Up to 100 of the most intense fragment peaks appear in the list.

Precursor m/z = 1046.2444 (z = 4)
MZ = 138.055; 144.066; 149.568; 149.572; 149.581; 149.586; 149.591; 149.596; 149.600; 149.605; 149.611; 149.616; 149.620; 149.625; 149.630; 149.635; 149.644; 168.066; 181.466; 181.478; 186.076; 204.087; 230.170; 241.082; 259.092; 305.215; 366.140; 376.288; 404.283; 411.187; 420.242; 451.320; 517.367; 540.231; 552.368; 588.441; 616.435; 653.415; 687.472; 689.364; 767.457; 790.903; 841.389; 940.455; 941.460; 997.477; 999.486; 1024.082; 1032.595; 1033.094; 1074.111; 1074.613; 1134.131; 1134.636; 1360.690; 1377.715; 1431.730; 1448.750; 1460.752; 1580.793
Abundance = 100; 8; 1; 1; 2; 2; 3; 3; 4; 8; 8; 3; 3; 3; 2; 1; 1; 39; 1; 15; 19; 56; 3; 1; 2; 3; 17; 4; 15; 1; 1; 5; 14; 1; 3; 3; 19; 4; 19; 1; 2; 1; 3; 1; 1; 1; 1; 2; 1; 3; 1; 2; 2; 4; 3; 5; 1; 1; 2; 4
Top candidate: (+304.21)-VLVAPPSEEANTTK(+304.21) with an N-glycan of about 2118 Da, composition not settled
Reliability: 90%
Neutral mass: 4180.948 Da
Assignments: y1 at 451.320, y2 at 552.368, y3 at 653.415, y4 at 767.457, y10 at 1377.715, y10++ at 689.364, y11 at 1448.750, b1 at 404.283, b2 at 517.367, b3 at 616.435, b4 at 687.472, y10-NH3 at 1360.690, y11-NH3 at 1431.730, a1 at 376.288, a3 at 588.441, ox HexNAc fragment at 138.055, ox HexNAc fragment at 144.066, ox HexNAc-2H2O at 168.066, ox HexNAc-H2O at 186.076, ox HexNAc at 204.087, ox HexHexNAc at 366.140, Y0++ at 1032.595, Y1++ at 1134.131, int EE-H2O at 241.082, int EE at 259.092, int PPSE at 411.187, int PPSEE at 540.231, cleaved tag at 305.215, Y1++ M+1 at 1134.636

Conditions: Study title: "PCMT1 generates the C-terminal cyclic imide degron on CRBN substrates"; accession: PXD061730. The study covers Homo sapiens and Mus musculus. Protease used: trypsin. Acquisition details: instrument Orbitrap Eclipse, fragmentation HCD.